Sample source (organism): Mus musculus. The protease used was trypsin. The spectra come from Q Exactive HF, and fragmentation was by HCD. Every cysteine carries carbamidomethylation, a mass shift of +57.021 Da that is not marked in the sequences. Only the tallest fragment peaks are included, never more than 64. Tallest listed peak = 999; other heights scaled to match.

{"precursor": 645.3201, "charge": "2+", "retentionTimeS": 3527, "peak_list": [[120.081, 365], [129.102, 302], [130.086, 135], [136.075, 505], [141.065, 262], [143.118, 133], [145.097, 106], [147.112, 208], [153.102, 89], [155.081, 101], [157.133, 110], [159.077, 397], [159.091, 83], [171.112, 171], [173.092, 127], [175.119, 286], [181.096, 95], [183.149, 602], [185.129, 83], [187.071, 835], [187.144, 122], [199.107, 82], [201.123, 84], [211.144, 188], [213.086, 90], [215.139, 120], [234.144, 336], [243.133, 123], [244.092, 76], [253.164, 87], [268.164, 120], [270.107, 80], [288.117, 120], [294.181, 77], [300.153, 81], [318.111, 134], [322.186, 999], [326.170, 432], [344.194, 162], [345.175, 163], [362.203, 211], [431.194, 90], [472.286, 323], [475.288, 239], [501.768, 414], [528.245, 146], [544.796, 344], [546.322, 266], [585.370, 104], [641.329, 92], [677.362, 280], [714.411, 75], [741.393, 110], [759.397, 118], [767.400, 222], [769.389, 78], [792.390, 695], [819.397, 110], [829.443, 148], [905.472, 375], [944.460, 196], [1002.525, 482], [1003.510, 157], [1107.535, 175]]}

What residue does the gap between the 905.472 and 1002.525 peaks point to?
Gap 97.053: proline (P), residue mass 97.053.

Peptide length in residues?
12 residues.

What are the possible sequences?
GETPLDMALQSK
How sure: 0.99
Alternative assignments: nothing close

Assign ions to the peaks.
b2 187.07; y7 792.39; y9 1002.53; int PLD 326.17; y9^2 501.77; a2 159.08; y8 905.47; y2 234.14; y1-H2O 129.10; y6 677.36; y5 546.32; y4 475.29; y3 362.20; y1 147.11; y3-NH3 345.18; y3-H2O 344.19; int PLDMA 528.25; y1-NH3 130.09; int DMA 318.11; b3 288.12; int PLDMAL 641.33; int LDMA 431.19; b3-H2O 270.11